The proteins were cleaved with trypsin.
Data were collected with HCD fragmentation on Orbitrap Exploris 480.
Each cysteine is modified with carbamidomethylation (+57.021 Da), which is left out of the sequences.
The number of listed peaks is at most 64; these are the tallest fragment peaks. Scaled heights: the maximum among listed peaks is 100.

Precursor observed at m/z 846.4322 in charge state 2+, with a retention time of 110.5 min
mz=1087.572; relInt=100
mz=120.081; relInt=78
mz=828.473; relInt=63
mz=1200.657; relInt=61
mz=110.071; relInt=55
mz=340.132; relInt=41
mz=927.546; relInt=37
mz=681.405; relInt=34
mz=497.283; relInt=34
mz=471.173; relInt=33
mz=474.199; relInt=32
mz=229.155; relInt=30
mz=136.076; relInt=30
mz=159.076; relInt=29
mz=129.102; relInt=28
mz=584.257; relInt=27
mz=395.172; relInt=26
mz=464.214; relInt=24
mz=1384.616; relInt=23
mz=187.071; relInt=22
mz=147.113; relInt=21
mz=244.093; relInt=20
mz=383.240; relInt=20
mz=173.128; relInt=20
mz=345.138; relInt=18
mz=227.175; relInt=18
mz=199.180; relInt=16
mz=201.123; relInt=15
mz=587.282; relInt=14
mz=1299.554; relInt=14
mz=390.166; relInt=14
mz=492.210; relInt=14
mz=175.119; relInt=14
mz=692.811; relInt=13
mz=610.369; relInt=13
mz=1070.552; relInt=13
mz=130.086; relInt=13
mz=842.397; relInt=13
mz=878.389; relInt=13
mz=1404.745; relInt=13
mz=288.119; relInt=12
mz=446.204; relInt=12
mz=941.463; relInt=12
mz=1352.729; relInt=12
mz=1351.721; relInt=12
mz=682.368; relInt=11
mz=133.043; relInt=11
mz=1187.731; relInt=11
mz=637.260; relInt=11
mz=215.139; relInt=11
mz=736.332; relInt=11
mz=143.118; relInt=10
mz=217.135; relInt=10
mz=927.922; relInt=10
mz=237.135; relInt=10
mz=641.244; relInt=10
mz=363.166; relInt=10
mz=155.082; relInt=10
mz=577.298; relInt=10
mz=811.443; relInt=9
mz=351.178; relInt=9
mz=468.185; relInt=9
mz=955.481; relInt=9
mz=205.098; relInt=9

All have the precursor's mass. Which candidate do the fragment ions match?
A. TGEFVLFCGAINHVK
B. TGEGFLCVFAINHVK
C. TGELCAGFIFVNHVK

B. Matched b and y ions per candidate: 8 for A, 14 for B and 6 for C.

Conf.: very high
Matched peaks:
110.071 → Imm-H
120.081 → Imm-F
129.102 → y1-18
130.086 → y1-17
133.043 → Imm-C(cam)
147.113 → y1
159.076 → b2
187.071 → internal-GE
205.098 → internal-GF
229.155 → y2-17
237.135 → internal-HV
244.093 → internal-GEG
288.119 → b3
345.138 → b4
351.178 → internal-NHV
383.240 → y3
464.214 → a5
474.199 → b5-18
492.210 → b5
497.283 → y4
587.282 → b6-18
610.369 → y5
681.405 → y6
811.443 → y7-17
828.473 → y7
927.546 → y8
1070.552 → y9-17
1087.572 → y9
1200.657 → y10
1404.745 → y12